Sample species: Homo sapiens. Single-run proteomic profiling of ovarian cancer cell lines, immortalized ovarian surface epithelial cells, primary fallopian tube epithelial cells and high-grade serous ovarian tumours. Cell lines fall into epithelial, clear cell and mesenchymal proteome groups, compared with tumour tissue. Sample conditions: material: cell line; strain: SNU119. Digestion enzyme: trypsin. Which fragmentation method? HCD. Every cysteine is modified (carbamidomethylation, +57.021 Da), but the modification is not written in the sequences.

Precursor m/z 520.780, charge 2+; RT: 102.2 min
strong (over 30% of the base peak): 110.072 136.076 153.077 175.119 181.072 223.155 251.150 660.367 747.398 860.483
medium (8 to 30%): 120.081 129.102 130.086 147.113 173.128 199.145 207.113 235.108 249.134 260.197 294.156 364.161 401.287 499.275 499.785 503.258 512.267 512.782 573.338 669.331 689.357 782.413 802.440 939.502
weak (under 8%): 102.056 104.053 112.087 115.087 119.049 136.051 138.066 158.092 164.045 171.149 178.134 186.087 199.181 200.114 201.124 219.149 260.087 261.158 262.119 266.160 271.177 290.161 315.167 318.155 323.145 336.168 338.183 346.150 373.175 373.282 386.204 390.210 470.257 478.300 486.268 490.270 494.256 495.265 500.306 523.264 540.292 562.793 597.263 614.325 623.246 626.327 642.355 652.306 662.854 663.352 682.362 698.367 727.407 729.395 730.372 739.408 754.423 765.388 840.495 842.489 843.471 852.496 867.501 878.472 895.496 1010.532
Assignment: (carb)-HLSSGDLLR
ID confidence: very high
Mods: carbamylation on the N-terminus; Theoretical neutral mass: 1039.5411 Da; Protein: GTP:AMP phosphotransferase AK3, mitochondrial (AK3, Q9UIJ7); Species: Homo sapiens; Order not shown by the fragments: G5-D6
Interpreted peaks: 175.119 = y1; 401.287 = y3; 573.338 = y5; 660.367 = y6; 747.398 = y7; 860.483 = y8; 181.072 = b1; 294.156 = b2; 158.092 = y1-NH3; 271.177 = y2-NH3; 642.355 = y6-H2O; 729.395 = y7-H2O; 730.372 = y7-NH3; 153.077 = a1; 266.160 = a2; 512.267 = precursor-NH3++; 173.128 = int LS-CO; 201.124 = int LS; 260.087 = int SGD; 110.072 = imm H; 112.087 = imm R-NH3